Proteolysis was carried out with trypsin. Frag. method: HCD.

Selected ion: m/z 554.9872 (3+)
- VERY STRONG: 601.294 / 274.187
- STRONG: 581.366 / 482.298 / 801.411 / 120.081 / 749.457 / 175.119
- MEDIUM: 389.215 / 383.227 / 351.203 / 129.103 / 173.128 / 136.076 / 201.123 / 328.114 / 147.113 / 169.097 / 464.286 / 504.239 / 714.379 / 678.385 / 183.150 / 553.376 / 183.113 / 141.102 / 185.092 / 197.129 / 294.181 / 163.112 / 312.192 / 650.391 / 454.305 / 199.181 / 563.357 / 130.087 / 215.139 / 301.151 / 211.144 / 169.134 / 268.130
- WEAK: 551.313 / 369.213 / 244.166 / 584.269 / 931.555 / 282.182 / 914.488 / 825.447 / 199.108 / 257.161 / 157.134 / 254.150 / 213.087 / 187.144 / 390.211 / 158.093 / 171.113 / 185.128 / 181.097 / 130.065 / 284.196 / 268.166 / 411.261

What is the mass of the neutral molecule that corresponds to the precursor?
Computed: 1661.940 Da. Method: (m/z − 1.00728) × 3.

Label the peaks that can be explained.
mz,ion
175.119,y1 +R
274.187,y2 +V
389.215,y3 +D
504.239,y4 +D
601.294,y5 +P
301.151,y5++
714.379,y6 +L
801.411,y7 +S
914.488,y8 +I
197.129,b2 +VP
411.261,b4 +TL
482.298,b5 +A
581.366,b6 +V
749.457,b8 +PA
158.093,y1-NH3
257.161,y2-NH3
584.269,y5-NH3
464.286,b5-H2O
563.357,b6-H2O
931.555,b10-H2O
169.134,a2
454.305,a5
141.102,int. PA-CO
157.134,int. LA-CO
169.097,int. PA
171.113,int. AV
173.128,int. IS-CO
181.097,int. PT-H2O
183.113,int. IS-H2O
183.150,int. LP-CO
185.092,int. PD-CO
185.128,int. LA
187.144,int. TL-CO
199.108,int. PT
201.123,int. IS
211.144,int. LP
213.087,int. PD
215.139,int. TL
268.166,int. AVP
282.182,int. PAI
284.196,int. LAV
294.181,int. PTL-H2O
312.192,int. PTL
328.114,int. PDD
369.213,int. PAIS
383.227,int. PTLA

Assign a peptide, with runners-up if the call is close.
VPTLAVPAISLPDDVR (99%)

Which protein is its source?
DNA (cytosine-5)-methyltransferase 1 (DNMT1, P26358), residues 10 to 25.

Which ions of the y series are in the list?
y1, y2, y3, y4, y5, y6, y7 and y8.

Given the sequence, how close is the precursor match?
Computed m/z 554.9857, giving +2.7 ppm error.